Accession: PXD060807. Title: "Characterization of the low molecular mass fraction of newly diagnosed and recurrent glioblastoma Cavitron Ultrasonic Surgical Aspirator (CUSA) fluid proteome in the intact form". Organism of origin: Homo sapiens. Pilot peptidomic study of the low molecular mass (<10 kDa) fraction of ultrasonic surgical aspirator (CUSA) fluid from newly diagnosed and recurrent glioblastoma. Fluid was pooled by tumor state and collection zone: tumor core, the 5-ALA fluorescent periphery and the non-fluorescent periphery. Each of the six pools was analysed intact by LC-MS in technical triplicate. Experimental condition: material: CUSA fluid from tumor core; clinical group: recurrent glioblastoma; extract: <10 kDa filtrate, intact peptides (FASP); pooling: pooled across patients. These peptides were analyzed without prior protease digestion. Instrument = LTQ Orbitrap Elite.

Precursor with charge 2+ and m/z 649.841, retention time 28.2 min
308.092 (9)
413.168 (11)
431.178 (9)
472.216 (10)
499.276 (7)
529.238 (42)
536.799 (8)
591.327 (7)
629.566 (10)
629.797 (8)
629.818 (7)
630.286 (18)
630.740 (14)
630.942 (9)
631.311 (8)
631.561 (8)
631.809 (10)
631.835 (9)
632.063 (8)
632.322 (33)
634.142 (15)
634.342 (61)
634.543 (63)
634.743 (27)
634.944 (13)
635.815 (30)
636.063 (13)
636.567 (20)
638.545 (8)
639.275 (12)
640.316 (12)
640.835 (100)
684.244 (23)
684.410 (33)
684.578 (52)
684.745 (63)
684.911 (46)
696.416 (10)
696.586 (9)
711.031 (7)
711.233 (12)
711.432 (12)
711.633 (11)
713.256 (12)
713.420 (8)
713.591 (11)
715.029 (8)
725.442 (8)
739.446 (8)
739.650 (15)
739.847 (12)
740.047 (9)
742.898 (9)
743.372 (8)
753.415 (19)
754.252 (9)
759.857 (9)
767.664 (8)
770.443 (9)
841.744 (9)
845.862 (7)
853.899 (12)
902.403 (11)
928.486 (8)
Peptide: QELGKLTGPNNQ, probability 90%
Monoisotopic mass: 1297.6626 Da
Bonds covered: 5 of 11
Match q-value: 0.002
Source protein: Secretogranin-2 (SCG2, P13521)
Residues: 203-214
Species: Homo sapiens
Stretches of unproven order: Q1-L3, G4-K5, P9-Q12
Identified fragments:
- 640.835: parent-H2O++
- 529.238: y(5)+
- 753.415: b(7)-NH3+
- 630.286: y(6)+
- 472.216: y(4)+
- 770.443: b(7)+
- 928.486: y(9)+
- 743.372: y(7)+